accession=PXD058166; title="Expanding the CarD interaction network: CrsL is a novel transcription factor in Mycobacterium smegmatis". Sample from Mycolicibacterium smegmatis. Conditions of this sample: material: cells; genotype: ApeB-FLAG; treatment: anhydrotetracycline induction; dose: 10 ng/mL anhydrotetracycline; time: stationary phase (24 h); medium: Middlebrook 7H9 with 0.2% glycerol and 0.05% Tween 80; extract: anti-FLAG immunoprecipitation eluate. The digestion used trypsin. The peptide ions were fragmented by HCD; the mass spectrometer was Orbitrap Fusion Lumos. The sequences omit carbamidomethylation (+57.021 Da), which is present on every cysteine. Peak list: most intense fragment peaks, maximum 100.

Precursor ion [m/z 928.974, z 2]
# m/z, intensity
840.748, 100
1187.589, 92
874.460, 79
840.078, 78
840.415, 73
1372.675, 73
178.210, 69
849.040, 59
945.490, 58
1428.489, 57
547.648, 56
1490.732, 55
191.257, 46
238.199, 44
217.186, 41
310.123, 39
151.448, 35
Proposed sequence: VLNASGQGGQAGEIASELR
Assignment confidence: low, 60%
Measured neutral mass: 1855.933 Da
Peak annotations: [(874.460, "y8"), (945.490, "y9"), (1187.589, "y12"), (1372.675, "y14")]